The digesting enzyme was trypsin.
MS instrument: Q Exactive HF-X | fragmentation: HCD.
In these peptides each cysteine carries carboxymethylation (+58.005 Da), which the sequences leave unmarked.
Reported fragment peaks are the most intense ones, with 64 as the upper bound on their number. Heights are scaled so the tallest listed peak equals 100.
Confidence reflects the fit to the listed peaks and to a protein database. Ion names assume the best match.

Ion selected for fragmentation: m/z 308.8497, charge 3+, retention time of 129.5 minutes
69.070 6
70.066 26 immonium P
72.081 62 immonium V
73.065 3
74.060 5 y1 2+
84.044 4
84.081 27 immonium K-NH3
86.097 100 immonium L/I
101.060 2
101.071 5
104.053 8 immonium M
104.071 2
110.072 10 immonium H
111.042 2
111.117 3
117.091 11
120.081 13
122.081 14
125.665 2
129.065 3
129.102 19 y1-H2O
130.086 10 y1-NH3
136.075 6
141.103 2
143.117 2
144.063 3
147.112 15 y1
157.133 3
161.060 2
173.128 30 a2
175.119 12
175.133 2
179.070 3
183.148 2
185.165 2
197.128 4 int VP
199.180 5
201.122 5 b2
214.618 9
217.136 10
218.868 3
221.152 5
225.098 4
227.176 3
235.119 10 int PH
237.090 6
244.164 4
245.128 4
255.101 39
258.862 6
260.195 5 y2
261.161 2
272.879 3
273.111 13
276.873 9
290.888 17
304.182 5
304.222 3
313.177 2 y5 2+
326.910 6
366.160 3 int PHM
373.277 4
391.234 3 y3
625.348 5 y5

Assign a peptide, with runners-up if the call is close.
#1 VTVPHMIK 95%

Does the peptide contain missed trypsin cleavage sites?
The peptide contains none.